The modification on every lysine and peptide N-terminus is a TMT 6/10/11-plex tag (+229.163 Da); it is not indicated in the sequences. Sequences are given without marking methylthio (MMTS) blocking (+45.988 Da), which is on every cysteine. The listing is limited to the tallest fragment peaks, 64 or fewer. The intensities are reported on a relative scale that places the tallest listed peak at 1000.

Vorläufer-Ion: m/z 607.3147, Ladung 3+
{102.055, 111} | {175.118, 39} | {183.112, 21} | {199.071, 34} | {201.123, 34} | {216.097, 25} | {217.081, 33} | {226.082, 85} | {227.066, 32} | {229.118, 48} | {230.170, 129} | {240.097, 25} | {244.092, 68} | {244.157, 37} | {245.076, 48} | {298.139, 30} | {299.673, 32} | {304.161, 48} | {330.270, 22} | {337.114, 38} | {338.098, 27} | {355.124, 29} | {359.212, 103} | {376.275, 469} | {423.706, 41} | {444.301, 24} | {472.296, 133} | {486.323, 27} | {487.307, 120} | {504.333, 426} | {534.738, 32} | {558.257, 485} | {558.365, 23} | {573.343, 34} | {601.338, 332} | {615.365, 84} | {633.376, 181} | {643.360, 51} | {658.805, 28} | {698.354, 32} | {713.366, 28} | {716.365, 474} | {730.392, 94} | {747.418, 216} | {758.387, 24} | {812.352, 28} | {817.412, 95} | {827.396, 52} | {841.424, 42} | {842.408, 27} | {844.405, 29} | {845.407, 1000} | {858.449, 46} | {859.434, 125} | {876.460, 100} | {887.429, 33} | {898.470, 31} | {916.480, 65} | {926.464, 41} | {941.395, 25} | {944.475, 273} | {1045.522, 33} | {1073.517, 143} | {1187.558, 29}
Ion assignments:
mz,ion
102.055,E immonium
201.123,EV-CO internal
216.097,EN-CO internal
217.081,EN(deam)-CO internal
226.082,EN-H2O internal
227.066,EN(deam)-H2O internal
229.118,EV internal
230.170,whole tag
244.092,EN internal
244.157,y2-NH3 2+
245.076,EN(deam) internal
359.212,b1
376.275,y1
444.301,a2
472.296,b2
486.323,y2-H2O
487.307,y2-NH3
504.333,y2
573.343,a3
601.338,b3
615.365,y3-H2O
633.376,y3
698.354,b4-H2O
716.365,b4
730.392,y4-NH3
747.418,y4
817.412,a5
827.396,b5-H2O
845.407,b5
858.449,y5-H2O
859.434,y5-NH3
876.460,y5
916.480,a6
926.464,b6-H2O
944.475,b6
1045.522,a7
1073.517,b7
1187.558,b8
Likeliest peptide: ELEN(deam)EVENEQK
Posterior probability: 0.99
Modified residues: deamidation on N4
Calculated monoisotopic mass: 1818.9253 Da
Error: -1.7 ppm
Matched intensity: 81%
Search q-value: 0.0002
Measured neutral mass: 1818.922 Da
Order not fixed by the main ion series: none

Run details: This sample is of Mus musculus origin. Sample details: strain: C57BL/6J; material: quadriceps muscle; extract: TiO2 phosphopeptide enrichment (acetyl-lysine flow-through); sex: female; mixed groups: young, aged, aged + Corylin, pooled reference. Digested with trypsin. Run on Orbitrap Fusion Lumos.